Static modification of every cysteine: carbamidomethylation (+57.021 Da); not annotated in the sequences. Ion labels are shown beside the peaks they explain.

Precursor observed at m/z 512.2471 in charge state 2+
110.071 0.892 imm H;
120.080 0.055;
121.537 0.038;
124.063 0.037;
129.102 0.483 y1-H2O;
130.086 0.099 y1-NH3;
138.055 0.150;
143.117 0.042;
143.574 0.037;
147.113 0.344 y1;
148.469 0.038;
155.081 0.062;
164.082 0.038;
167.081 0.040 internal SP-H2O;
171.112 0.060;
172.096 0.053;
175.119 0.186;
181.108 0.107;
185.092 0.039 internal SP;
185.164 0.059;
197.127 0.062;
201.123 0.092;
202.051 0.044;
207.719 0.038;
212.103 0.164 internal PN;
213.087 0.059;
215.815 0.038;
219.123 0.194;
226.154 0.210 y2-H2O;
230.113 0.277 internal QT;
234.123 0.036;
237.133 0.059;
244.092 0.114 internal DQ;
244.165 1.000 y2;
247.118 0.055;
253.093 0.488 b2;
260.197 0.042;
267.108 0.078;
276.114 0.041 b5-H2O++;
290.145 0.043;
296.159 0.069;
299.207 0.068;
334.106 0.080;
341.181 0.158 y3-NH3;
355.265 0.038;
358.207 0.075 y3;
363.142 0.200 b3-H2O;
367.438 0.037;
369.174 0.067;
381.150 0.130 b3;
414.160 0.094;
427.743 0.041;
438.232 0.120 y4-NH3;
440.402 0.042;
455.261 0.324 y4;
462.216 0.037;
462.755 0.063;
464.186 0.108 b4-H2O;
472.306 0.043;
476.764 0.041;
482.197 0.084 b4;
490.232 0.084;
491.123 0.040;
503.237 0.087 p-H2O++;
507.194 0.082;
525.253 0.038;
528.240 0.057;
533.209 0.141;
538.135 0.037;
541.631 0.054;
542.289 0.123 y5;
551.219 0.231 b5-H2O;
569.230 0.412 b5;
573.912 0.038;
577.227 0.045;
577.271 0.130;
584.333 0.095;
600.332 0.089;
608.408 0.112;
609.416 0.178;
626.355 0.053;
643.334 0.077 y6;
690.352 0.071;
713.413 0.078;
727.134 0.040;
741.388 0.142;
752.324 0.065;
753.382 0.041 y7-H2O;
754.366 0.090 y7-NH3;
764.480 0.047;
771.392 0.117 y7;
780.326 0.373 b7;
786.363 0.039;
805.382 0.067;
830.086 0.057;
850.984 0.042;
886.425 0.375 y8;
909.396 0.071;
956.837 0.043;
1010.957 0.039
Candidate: HDQTSPNPK
Chance of being right: 99%
Competing matches: none
Monoisotopic mass: 1022.4781 Da
Error: +1.5 ppm
Bonds covered: 8 of 8
Source protein: Tricarboxylate transport protein, mitochondrial (SLC25A1, P53007)
Neutral mass: 1022.480 Da
Order not fixed by the main ion series: none

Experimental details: The sample derives from Homo sapiens. Experimental condition: clinical group: histologically normal; time: adult; material: B cells; extract: basic reversed-phase peptide fractionation; method: basic reversed-phase fractionation, LTQ Orbitrap Elite; fraction: 07. For these spectra the fragmentation method was HCD.